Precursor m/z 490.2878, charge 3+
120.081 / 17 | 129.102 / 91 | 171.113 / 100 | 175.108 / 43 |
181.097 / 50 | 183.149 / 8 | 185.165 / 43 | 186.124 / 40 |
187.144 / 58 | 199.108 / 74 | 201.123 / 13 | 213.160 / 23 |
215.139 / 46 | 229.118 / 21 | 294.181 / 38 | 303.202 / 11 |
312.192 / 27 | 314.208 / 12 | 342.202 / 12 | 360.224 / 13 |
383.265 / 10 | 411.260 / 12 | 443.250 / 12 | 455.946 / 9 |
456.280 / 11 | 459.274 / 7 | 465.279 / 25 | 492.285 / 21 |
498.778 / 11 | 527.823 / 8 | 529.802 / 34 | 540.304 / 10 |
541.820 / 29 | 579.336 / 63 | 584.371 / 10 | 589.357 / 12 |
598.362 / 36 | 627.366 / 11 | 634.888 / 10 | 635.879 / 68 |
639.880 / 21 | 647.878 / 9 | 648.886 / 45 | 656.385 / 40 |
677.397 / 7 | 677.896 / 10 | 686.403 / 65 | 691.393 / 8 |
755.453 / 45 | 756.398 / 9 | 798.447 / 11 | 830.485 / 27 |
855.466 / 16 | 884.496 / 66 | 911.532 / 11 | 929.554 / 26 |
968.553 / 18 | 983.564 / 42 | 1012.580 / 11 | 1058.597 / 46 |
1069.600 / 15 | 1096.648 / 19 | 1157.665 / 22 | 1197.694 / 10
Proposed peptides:
1. PTLVEVSRNLGKVG (99%)
Modifications: none
Theoretical neutral mass: 1467.8409 Da
Explained intensity: 63%
Backbone bonds with an ion: 11 of 13
Protein match: Albumin (ALB, P02768)
Protein positions: 445-458
Residues the ladder does not order: S7-R8, V13-G14
Fragment assignments: 175.108 = y2 +VG, 303.202 = y3 +K, 360.224 = y4 +G, 294.181 = y6 2+ +NL, 830.485 = y8 +SR, 929.554 = y9 +V, 465.279 = y9 2+, 1058.597 = y10 +E, 529.802 = y10 2+, 1157.665 = y11 +V, 579.336 = y11 2+, 635.879 = y12 2+ +L, 686.403 = y13 2+ +T, 199.108 = b2 +PT, 312.192 = b3 +L, 411.260 = b4 +V, 540.304 = b5 +E, 498.778 = b9 2+, 647.878 = b12 2+ +LGK, 456.280 = y5-NH3, 627.366 = y12-NH3 2+, 677.397 = y13-H2O 2+, 181.097 = b2-H2O, 171.113 = a2, 383.265 = a4, 185.165 = int(LV-CO), 186.124 = int(GK), 187.144 = int(TL-CO), 201.123 = int(VE-CO), 213.160 = int(LV), 215.139 = int(TL), 229.118 = int(VE), 314.208 = int(TLV), 342.202 = int(LVE), 443.250 = int(TLVE), 677.896 = y13-H2O 2+ iso1

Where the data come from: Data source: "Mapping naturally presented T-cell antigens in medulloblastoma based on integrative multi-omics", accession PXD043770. Derived from Homo sapiens. The sample: material: brain tumor tissue; clinical group: medulloblastoma; extract: HLA class II immunoprecipitation (Tü39 and L243). Enzyme field: none; sample not digested. Instrument = Orbitrap Fusion Lumos; fragmentation = HCD.